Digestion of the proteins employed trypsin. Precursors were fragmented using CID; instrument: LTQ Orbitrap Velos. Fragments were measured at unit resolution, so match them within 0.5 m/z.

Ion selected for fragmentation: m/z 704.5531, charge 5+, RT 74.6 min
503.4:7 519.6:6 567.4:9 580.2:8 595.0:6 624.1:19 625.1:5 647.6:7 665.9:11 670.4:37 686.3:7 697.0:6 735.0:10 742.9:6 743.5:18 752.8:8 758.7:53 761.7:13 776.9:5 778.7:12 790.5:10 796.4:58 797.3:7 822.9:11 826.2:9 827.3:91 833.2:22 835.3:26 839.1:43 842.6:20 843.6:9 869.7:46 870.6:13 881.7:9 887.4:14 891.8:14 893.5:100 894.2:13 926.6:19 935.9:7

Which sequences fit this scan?
TLGKEDVVYQLATHILSEEVTHEEM(ox)FENLK (confidence 99%)

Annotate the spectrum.
* 893.5 = y22+++
* 796.4 = y20+++
* 758.7 = y19+++
* 869.7 = y14++
* 839.1 = y21+++
* 835.3 = b15++
* 842.6 = b8
* 624.1 = b11++ or b17+++
* 926.6 = y7
* 743.5 = b7
* 891.8 = b16++
* 778.7 = b14++
* 735.0 = y18+++
* 567.4 = b10++
* 843.6 = b8 13C
* 826.2 = y13++ or b15-H2O++
* 697.0 = y11++

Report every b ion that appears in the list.
b7, b8, b10, b14, b15 and b16.

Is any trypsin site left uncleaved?
Cleavage did not occur after K4; the total is 1.